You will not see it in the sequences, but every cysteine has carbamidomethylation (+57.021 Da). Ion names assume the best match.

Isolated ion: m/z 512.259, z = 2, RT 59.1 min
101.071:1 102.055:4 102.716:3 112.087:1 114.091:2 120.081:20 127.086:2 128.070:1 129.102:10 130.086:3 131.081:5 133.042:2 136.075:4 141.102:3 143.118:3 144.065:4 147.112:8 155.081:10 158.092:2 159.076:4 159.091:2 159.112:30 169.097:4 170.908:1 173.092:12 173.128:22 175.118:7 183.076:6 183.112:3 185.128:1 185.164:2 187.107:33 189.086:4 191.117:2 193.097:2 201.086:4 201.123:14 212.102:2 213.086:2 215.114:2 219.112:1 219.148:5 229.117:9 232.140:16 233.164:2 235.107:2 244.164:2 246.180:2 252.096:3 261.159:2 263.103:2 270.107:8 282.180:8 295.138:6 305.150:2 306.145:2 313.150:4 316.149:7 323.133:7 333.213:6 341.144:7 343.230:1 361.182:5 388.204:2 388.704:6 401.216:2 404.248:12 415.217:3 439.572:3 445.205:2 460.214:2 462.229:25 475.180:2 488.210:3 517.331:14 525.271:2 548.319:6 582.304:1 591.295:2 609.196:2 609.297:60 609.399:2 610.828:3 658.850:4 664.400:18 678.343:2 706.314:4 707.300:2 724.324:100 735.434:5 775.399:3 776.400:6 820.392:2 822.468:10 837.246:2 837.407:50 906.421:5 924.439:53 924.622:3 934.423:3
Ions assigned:
* 175.118 = y1
* 232.140 = y2
* 361.182 = y3
* 462.229 = y4
* 609.297 = y5
* 305.150 = y5^2
* 724.324 = y6
* 837.407 = y7
* 924.439 = y8
* 187.107 = b2
* 415.217 = b4
* 158.092 = y1-NH3
* 215.114 = y2-NH3
* 445.205 = y4-NH3
* 706.314 = y6-H2O
* 707.300 = y6-NH3
* 906.421 = y8-H2O
* 169.097 = b2-H2O
* 282.180 = b3-H2O
* 159.112 = a2
* 173.128 = internal-SI-CO
* 183.112 = internal-SI-H2O
* 201.123 = internal-SI
* 229.117 = internal-ID
* 235.107 = internal-DF-CO
* 263.103 = internal-DF
* 316.149 = internal-SID
* 102.055 = imm. E
* 112.087 = imm. R-NH3
* 120.081 = imm. F
Putative IDs:
* VSIDFTEGR, probability 99%
Modified residues: none; Chemical formula: C44H70N12O16; Monoisotopic mass: 1022.5033 Da; Matched intensity: 64%; Cleavages seen: 8 of 8; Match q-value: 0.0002; Protein match: Cobalamin-independent methionine synthase MetE C-terminal/archaeal domain-containing protein (MARPO_0028s0065, A0A2R6X9I8); Residues: 186-194; Taxon: Marchantia polymorpha; Observed mass: 1022.503 Da; Order not shown by the fragments: none

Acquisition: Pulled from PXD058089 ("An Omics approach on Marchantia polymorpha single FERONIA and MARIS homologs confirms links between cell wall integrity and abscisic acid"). The origin of the sample is Marchantia polymorpha. The sample: run type: fraction series; material: thallus with rhizoids; pooled conditions: Tak-1, Tak-2, Mpfer-1, Mpmri-1; extract: strong cation exchange fractionation; fraction: SCX fraction 6. The peptides come from proteins digested with trypsin. The instrument was Q Exactive Plus, and the fragmentation method was HCD.